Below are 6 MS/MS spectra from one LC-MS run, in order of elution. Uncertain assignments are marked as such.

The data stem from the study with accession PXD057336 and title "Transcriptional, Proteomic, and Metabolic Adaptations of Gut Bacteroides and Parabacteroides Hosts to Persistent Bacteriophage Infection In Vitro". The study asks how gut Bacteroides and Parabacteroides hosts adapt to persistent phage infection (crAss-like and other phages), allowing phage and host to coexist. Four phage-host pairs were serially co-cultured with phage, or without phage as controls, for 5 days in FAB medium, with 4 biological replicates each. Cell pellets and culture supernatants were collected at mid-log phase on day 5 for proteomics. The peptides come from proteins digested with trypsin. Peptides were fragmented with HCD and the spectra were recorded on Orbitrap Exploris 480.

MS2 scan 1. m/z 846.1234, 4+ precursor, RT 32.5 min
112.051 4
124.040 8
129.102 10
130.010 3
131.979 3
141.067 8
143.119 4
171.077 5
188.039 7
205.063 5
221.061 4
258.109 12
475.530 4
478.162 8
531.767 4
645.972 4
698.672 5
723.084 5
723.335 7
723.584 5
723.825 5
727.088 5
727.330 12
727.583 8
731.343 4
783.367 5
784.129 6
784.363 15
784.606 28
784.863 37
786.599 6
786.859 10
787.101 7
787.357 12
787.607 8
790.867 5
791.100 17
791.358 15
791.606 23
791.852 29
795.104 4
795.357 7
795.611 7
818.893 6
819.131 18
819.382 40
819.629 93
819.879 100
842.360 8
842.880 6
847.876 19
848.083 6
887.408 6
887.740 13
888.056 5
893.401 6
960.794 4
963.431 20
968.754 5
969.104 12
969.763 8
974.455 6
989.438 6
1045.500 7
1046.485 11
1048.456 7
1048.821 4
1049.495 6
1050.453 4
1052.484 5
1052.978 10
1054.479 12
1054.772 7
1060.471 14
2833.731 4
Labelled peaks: nothing assigned
Best candidate: unidentified
Precursor neutral mass: 3380.464 Da

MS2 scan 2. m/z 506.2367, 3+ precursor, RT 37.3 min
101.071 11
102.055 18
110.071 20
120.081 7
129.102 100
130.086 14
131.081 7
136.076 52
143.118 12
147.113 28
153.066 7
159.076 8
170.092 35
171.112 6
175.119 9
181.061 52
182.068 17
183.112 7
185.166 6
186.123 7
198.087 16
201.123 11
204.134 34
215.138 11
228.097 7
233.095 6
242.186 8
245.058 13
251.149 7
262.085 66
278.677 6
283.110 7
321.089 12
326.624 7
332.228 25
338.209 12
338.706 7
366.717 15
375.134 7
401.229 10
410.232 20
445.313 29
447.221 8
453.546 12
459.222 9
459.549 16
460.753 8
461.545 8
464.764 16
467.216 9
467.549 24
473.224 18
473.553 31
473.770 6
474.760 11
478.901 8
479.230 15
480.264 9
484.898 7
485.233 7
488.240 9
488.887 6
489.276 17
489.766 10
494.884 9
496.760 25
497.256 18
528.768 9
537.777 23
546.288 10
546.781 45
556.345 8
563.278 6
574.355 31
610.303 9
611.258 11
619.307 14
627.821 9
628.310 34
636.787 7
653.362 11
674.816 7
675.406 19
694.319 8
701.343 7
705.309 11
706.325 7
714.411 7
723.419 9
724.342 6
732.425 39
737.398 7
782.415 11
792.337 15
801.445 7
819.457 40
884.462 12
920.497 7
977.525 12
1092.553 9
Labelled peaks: nothing assigned
Best candidate: none found
Precursor neutral mass: 1515.688 Da
A peptide near this m/z would explain some peaks: NM[+15.9949]YNGTSGTELKGK/3 at m/z 505.91, with y1 147.113, y2 204.134, b2 262.085, y3 332.228, y4 445.313, y5 574.355, y6 675.406, y7 732.425, y8 819.457, y10 977.525

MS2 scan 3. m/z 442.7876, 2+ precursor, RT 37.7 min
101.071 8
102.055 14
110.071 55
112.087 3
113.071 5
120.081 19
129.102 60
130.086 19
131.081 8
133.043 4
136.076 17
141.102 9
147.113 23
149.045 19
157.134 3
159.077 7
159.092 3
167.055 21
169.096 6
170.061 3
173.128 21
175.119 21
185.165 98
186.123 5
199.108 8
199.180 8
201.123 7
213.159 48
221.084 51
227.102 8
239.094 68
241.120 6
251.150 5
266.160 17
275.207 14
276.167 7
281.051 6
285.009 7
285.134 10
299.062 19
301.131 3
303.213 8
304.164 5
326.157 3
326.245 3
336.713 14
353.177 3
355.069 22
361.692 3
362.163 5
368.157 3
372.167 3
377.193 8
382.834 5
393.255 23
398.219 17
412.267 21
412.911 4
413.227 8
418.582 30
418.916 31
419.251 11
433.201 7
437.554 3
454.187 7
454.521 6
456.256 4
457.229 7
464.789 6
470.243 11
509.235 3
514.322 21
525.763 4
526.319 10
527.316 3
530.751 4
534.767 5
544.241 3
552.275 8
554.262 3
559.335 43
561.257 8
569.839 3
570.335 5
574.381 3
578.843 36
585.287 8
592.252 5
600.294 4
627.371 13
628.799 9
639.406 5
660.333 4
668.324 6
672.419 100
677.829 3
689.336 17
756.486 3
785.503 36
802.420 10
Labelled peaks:
- y1 +K, 147.113
- y2 +K, 275.207
- y3 +H, 412.267
- y4 +F, 559.335
- y5 +I, 672.419
- y5 2+, 336.713
- y6 +L, 785.503
- y6 2+, 393.255
- b2 +VL, 213.159
- b3 +I, 326.245
- y1-H2O, 129.102
- y1-NH3, 130.086
- a2, 185.165
- int IFH, 398.219
- int FHK, 413.227
- Imm-H, 110.071
- Imm-F, 120.081
Best candidate: VLIFHKK
Confidence: probable
Formula: C44H73N11O8; Mass error: -4.2 ppm; Bonds covered: 6 of 6; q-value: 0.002; Precursor neutral mass: 883.561 Da; Order not shown by the fragments: none
Likely also present: WRNPNVQEER/3 at m/z 443.22, with y1 175.119, y2 304.164, y3 433.201, b3 457.229, y5 660.333, b5 668.324

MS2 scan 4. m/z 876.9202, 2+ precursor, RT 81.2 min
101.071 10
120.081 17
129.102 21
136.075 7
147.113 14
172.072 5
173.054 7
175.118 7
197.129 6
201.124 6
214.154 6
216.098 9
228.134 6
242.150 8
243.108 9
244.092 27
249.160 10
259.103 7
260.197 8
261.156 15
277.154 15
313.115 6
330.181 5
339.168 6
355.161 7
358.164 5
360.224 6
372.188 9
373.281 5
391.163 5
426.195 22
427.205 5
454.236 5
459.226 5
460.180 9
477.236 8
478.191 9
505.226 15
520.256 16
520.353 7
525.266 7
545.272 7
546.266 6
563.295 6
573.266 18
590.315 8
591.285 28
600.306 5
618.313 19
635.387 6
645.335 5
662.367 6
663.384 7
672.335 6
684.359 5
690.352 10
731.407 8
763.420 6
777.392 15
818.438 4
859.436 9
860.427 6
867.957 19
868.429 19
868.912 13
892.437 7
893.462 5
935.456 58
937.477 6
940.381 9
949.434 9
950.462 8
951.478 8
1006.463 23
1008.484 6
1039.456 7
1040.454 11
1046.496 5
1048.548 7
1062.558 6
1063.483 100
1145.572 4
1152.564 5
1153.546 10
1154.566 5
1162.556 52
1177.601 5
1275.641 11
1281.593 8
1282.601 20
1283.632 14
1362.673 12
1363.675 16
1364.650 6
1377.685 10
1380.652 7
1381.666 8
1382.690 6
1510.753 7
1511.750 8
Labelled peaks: nothing assigned
Best candidate: no confident match
Precursor neutral mass: 1751.826 Da

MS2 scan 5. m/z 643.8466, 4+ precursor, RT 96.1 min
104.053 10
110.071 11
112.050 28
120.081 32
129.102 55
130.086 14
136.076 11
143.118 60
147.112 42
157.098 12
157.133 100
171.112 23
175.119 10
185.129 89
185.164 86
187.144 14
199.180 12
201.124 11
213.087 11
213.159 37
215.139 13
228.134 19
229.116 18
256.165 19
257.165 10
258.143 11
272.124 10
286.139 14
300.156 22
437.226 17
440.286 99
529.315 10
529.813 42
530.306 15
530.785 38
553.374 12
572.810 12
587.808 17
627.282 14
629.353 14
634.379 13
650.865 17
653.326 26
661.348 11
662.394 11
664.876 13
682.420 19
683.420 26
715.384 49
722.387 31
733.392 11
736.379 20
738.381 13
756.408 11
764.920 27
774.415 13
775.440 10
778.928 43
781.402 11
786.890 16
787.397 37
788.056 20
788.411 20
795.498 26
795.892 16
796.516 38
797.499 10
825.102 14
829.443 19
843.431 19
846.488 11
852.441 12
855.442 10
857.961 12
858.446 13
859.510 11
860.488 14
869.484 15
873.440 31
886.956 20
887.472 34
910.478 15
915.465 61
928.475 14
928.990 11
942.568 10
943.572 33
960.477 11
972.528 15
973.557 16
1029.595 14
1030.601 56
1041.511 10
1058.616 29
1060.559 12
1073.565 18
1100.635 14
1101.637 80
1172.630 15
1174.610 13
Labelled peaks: nothing assigned
Best candidate: no confident match
Precursor neutral mass: 2571.357 Da
A peptide near this m/z would explain some peaks: ALASFLELPPVK/2 at m/z 642.88, with y1 147.112, b2 185.129, b3 256.165, y4 440.286, y5 553.374, y7 795.498, y8 942.568, y9 1029.595, y10 1100.635

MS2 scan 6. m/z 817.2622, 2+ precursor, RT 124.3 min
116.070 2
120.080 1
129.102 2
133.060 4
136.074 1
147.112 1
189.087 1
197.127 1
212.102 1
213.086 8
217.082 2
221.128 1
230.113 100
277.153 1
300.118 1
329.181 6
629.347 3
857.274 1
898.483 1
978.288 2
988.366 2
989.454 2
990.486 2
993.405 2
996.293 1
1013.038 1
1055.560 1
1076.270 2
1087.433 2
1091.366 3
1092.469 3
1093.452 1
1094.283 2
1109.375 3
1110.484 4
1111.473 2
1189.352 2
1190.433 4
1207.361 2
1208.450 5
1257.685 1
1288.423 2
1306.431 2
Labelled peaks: nothing assigned
Best candidate: no confident match
Precursor neutral mass: 1632.510 Da